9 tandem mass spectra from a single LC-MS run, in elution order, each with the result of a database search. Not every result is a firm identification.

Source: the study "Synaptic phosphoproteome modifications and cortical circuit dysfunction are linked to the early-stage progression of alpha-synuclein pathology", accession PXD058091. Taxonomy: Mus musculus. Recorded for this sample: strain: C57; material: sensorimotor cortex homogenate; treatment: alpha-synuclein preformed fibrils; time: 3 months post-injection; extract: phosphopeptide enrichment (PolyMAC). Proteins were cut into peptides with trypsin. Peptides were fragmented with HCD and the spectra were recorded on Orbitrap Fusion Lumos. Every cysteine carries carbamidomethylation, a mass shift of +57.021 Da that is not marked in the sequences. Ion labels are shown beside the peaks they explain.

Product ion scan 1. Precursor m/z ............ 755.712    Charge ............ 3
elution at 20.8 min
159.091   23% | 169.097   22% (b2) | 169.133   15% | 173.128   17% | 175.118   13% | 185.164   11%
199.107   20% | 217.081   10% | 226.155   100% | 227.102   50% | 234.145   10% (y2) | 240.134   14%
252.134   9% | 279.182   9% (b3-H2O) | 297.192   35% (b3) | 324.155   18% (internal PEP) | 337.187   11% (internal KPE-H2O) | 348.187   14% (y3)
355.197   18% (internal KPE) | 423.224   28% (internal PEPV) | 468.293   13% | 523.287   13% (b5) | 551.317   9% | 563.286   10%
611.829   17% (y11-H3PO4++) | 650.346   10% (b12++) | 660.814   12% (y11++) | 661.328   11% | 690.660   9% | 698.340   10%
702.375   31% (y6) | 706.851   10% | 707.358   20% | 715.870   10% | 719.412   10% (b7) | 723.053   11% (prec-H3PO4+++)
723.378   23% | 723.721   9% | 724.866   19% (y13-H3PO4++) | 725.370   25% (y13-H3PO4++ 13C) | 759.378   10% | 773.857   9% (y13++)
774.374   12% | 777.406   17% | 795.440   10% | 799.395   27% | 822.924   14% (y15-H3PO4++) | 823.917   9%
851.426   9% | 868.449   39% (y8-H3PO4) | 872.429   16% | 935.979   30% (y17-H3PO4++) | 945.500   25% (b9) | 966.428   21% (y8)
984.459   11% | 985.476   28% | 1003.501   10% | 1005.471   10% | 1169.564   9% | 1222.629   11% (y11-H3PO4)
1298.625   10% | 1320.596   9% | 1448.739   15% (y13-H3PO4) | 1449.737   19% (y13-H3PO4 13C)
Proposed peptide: APKPEPVPEPKEPS[Phospho]PEKNSK
Conf.: high, 90%

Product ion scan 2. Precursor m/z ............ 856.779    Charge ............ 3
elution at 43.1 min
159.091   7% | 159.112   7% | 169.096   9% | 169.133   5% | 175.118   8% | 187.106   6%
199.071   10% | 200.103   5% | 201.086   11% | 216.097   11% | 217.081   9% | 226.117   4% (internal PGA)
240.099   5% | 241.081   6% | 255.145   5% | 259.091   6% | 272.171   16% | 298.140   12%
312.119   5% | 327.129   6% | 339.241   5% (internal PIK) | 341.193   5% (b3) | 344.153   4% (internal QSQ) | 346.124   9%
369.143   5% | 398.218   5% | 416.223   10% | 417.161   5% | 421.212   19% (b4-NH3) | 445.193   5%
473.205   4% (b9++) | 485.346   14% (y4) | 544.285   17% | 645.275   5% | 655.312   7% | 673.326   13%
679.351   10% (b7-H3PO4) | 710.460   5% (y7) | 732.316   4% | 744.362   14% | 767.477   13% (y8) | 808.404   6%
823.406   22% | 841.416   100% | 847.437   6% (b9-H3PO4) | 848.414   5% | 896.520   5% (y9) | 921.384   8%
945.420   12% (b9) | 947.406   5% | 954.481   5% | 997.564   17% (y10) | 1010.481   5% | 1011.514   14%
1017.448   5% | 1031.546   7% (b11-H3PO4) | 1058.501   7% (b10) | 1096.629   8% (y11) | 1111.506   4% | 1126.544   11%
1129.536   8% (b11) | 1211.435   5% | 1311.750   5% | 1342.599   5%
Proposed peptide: SPRPTS[Phospho]APAIAQSQVTEGPGAPIKK
Conf.: low, 50%
Runners-up: SPRPT[Phospho]SAPAIAQSQVTEGPGAPIKK (very low, 30%); S[Phospho]PRPTSAPAIAQSQVTEGPGAPIKK (very low, 20%)

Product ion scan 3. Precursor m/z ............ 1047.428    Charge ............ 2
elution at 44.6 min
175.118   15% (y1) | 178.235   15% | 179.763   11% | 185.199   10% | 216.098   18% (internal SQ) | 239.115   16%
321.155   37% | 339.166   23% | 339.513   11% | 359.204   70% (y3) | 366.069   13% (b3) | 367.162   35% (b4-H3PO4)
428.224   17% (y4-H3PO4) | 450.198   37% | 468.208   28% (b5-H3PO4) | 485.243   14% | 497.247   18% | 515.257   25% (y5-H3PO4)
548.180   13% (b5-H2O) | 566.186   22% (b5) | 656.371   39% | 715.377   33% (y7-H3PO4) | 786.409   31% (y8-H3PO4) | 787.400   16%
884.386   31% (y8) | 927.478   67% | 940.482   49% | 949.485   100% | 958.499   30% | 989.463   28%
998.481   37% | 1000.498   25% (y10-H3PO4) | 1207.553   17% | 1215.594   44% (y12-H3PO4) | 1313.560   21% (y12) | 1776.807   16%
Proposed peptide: [Gln->pyro-Glu]-QSS[Phospho]VTSQSQDVASLSS[Phospho]PSR
Conf.: moderate, 65%
Runners-up: [Gln->pyro-Glu]-QS[Phospho]SVTSQSQDVASLSS[Phospho]PSR (very low, 30%)

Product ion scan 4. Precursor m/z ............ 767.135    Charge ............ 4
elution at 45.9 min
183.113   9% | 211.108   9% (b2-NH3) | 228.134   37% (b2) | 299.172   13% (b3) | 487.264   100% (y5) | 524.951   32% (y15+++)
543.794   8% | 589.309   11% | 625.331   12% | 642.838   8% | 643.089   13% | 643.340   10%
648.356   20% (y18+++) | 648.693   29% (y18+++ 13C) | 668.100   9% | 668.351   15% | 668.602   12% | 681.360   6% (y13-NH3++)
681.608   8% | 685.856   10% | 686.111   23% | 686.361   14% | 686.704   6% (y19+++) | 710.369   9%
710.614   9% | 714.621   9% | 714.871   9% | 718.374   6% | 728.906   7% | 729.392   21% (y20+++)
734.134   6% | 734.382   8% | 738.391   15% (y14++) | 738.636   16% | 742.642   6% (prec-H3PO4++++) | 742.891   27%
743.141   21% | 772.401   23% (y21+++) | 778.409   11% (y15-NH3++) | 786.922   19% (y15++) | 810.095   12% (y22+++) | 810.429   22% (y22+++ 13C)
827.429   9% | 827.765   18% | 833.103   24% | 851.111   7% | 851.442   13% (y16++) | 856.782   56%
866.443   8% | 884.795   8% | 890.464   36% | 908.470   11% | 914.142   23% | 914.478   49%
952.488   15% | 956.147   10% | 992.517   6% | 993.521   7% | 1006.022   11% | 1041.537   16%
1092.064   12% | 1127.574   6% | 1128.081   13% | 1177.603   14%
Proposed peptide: LNATAS[Phospho]LEQDKIEPPRAPRPQADPSAGR
Conf.: low, 60%
Runners-up: LNAT[Phospho]ASLEQDKIEPPRAPRPQADPSAGR (very low, 30%)

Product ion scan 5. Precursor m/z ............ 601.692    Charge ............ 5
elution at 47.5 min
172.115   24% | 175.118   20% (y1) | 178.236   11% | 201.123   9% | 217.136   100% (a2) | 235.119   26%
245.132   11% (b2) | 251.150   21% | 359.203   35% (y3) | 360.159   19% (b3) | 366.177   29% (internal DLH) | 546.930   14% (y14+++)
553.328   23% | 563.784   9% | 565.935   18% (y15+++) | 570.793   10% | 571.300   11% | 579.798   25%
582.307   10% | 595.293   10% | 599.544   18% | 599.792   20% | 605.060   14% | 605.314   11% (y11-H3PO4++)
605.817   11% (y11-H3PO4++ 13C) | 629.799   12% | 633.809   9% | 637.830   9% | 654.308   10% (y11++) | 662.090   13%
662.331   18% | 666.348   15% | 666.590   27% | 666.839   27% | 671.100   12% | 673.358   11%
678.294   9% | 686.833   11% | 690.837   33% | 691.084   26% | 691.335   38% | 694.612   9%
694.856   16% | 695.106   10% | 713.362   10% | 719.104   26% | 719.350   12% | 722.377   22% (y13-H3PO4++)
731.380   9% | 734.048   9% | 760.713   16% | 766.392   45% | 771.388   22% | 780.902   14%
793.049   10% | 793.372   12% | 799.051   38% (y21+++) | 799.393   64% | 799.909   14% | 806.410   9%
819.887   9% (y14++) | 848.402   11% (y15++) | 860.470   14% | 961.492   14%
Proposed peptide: MIDLHPHLNTHGPPHTLQPDRAS[Phospho]PSR
Conf.: moderate, 80%
Runners-up: MIDLHPHLNTHGPPHT[Phospho]LQPDRASPSR (very low, 10%)

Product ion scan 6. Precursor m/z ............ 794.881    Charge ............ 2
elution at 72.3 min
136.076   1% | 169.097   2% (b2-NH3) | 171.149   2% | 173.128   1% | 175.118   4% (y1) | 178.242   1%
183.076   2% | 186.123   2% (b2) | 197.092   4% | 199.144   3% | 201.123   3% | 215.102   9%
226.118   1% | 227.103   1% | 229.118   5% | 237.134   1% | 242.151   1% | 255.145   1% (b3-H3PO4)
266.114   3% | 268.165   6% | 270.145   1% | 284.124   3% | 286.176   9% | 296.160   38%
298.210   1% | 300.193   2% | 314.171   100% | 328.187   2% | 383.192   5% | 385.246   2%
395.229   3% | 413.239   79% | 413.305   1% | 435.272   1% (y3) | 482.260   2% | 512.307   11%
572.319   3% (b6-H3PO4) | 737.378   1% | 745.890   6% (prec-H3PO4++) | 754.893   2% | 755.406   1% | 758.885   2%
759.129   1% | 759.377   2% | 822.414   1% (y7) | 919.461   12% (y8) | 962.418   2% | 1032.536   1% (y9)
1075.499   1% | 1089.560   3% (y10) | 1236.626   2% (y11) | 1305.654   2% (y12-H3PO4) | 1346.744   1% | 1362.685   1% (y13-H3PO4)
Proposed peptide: KGS[Phospho]FGLPGQSDFLR
Conf.: high, 90%

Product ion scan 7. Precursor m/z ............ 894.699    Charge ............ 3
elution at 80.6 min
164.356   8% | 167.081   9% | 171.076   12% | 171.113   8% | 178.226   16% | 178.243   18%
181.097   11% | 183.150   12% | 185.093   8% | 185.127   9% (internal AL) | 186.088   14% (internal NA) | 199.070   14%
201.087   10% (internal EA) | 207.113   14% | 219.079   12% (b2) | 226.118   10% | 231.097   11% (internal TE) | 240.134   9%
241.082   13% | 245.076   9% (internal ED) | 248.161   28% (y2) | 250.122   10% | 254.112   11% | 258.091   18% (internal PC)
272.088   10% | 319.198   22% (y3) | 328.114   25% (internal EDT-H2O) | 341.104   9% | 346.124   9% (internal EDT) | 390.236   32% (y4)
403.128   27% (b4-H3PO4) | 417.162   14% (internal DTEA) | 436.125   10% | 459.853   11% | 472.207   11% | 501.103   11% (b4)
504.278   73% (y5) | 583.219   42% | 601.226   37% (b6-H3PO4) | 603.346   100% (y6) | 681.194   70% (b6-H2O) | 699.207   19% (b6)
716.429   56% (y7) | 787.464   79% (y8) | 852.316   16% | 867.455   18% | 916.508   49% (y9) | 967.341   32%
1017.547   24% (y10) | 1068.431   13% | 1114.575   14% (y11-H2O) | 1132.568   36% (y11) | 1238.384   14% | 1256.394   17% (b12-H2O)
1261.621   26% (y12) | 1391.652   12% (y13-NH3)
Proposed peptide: MSDS[Phospho]PTPCSGSSFEDTEALVNAATK
Conf.: high, 85%
Runners-up: something else (very low, 15%)

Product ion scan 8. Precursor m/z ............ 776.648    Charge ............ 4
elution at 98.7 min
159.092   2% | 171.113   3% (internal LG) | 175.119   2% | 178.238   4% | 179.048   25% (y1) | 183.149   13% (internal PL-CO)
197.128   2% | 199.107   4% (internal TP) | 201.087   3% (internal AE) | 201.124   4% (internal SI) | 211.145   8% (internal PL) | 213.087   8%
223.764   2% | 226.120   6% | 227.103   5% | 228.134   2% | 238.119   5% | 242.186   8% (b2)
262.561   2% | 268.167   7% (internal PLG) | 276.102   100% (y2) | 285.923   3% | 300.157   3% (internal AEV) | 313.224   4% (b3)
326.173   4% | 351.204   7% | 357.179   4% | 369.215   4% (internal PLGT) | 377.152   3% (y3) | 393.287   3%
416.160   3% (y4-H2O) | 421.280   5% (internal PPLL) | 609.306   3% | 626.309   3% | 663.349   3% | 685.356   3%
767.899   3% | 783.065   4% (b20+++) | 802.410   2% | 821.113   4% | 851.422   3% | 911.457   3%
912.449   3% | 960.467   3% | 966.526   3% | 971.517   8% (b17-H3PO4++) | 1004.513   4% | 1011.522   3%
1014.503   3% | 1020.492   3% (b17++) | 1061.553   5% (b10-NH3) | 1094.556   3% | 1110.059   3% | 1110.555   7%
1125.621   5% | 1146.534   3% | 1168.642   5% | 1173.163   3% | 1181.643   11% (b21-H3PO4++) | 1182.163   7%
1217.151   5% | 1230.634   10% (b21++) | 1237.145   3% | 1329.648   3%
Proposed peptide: LKAEVSSSIYFHKPRES[Phospho]PPLLPLGTPC
Conf.: moderate, 65%
Runners-up: LKAEVS[Phospho]SSIYFHKPRESPPLLPLGTPC (very low, 10%); LKAEVSSS[Phospho]IYFHKPRESPPLLPLGTPC (very low, 5%); LKAEVSS[Phospho]SIYFHKPRESPPLLPLGTPC (very low, 5%); something else (very low, 15%)

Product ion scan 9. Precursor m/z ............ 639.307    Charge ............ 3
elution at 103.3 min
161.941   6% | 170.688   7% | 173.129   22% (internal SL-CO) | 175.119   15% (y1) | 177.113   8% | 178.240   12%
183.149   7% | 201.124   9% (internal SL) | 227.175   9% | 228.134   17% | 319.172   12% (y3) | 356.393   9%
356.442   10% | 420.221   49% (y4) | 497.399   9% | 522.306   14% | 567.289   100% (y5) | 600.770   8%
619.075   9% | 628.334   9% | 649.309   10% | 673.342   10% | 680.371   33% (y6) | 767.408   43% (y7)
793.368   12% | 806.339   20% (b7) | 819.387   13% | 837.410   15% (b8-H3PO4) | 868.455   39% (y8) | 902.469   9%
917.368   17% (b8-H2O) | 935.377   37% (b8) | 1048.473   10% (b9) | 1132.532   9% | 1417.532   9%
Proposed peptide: T[Phospho]PTSPLEELTSLFTSGR
Conf.: low, 45%
Runners-up: TPTS[Phospho]PLEELTSLFTSGR (low, 45%); TPT[Phospho]SPLEELTSLFTSGR (very low, 5%)